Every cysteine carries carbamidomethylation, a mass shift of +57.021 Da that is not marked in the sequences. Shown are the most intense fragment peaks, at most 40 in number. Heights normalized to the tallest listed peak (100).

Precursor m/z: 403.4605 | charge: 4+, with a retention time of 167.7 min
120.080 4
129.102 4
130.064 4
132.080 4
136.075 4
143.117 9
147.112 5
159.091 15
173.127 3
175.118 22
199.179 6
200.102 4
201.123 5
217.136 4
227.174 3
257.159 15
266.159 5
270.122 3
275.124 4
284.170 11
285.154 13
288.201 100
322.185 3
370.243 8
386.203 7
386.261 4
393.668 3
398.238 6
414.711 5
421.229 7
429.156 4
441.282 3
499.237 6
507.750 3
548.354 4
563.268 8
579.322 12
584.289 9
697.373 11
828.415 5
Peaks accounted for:
  147.11 y1
  284.17 y2
  421.23 y3
  584.29 y4
  697.37 y5
  828.42 y6
  414.71 y6^2
  507.75 y7^2
  285.15 b4
  398.24 b5
  129.10 y1-H2O
  266.16 y2-H2O
  499.24 y7-NH3^2
  563.27 y8-NH3^2
  579.32 b7-H2O
  257.16 a4
  370.24 a5
  136.08 imm Y
  159.09 imm W
Top hit: GGGILAQWMLYHHK, likely, 65% or GGGIIAQWMLYHHK, long shot, 35%

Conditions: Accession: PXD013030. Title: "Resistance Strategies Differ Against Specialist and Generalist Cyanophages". Sample conditions: organism: Synechococcus; treatment: cyanophage infection. The peptides result from digestion with trypsin. The peptide ions were fragmented by HCD; the mass spectrometer was Q Exactive.